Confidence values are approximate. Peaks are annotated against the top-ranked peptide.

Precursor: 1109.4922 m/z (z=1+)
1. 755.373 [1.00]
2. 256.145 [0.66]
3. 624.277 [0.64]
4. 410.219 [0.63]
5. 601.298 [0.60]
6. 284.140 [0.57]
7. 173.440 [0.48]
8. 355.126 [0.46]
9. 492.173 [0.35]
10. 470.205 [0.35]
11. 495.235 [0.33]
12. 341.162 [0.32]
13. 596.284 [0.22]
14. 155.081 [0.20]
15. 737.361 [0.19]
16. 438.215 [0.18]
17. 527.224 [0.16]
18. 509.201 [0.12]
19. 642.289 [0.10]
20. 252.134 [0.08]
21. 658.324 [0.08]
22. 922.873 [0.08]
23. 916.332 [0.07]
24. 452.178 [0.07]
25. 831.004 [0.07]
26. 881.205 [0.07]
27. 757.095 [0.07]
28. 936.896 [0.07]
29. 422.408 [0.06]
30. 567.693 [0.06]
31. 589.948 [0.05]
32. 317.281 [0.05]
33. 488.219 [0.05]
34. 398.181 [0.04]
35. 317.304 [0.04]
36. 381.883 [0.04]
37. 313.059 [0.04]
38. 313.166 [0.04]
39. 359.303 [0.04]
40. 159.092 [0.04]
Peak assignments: 601.298 [y5], 658.324 [y6], 755.373 [y7], 355.126 [b3], 452.178 [b4], 509.201 [b5], 737.361 [y7-H2O], 492.173 [b5-NH3], 252.134 [PGP internal], 341.162 [GPW internal], 398.181 [GPWG internal], 438.215 [PGPW internal], 470.205 [PWGE internal], 495.235 [PGPWG internal], 624.277 [PGPWGE internal], 159.092 [Imm-W]
Putative peptide: (pyro)-QENPGPWGEL
Reliability: fairly high, 90%
Modified residues: cyclisation to pyroglutamate on the N-terminus
Chemical formula: C50H68N12O17
Calculated mass: 1108.4825 Da
Error: +2.1 ppm
Explained intensity: 55%
Bond coverage: 3 of 9
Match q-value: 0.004
Species: Homo sapiens
Observed mass: 1108.485 Da
Order not fixed by the main ion series: Q1-N3, P6-L10

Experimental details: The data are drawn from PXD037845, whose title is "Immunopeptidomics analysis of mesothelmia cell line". Sampled organism(s): Homo sapiens. The analysis was done without digesting the sample with a protease. The instrument used was Orbitrap Fusion.